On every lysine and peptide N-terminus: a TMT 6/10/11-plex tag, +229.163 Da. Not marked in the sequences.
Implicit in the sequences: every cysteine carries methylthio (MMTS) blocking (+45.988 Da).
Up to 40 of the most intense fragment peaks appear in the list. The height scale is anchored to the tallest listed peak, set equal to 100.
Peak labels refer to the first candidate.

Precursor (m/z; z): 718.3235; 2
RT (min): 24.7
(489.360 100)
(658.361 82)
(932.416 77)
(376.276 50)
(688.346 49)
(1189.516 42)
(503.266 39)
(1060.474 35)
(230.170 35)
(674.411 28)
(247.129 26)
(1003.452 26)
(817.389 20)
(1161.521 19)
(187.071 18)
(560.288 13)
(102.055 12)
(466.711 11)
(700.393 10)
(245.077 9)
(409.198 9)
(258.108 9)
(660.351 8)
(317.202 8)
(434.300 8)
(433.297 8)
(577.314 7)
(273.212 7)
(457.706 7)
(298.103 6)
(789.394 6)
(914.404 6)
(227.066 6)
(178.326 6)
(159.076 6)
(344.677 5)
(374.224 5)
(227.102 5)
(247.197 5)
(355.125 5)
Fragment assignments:
imm E	102.055
int GE-CO	159.076
int GE	187.071
int ED-H2O	227.066
tag ion	230.170
int ED	245.077
y2	247.129
int QE	258.108
b1	317.202
b2	374.224
b3	503.266
b4	560.288
a5	660.351
b5	688.346
a6	789.394
b6	817.389
b7-H2O	914.404
b7	932.416
b8	1003.452
b9	1060.474
a10	1161.521
b10	1189.516
Proposed sequence: SGEGQEDAGELD, confident
Mods: only the fixed ones; Elemental formula: C54[13C]4H91N14[15N]O27; Calculated monoisotopic mass: 1434.6313 Da; Precursor mass error: +0.8 ppm; Intensity explained: 57%; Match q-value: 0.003; Protein match: Myosin-binding protein C, slow-type (Mybpc1, A0A571BEN1); Position in protein: 165-176; Taxon: Mus musculus; Observed mass: 1434.632 Da; Termini: one end was not made by the enzyme

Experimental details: The sample material stems from Mus musculus. Protein digestion was performed with trypsin. MS instrument: Orbitrap Fusion Lumos.